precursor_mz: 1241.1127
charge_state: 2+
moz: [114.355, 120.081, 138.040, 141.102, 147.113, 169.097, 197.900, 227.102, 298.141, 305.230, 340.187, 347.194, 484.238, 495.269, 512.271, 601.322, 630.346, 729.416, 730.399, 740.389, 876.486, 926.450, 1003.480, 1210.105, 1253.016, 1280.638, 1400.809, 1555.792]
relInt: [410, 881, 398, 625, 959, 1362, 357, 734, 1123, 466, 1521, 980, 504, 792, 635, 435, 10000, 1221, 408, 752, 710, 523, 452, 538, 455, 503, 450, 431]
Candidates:
#1 APELTLDGEFQFDAAFVPSVAEK	very strong, 99%
Calculated mass: 2480.2111 Da | Mass error: -0.1 ppm | Cleavages seen: 10 of 22 | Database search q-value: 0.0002 | Source protein: Phosphate acetyltransferase (pta, P39646) | Location: 228-250 | Stretches of unproven order: A1-P2, L4-T5, L6-D7, G8-E9, F10-A15, P18-V20, A21-E22
Marked peaks: y6 at 630.346; internal PEL at 340.187; b2 at 169.097; y7 at 729.416; b3 at 298.141; y3 at 347.194; y1 at 147.113; imm. F at 120.081; b7 at 740.389; internal PE at 227.102; y8 at 876.486; b5 at 512.271; a2 at 141.102; b9 at 926.450; internal PSVAE at 484.238; y14 at 1555.792

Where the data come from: The sample under study is from Bacillus subtilis subsp. subtilis str. 168. Sample details: strain: 168. Peptides were produced with trypsin as the protease. Recorded on Q Exactive.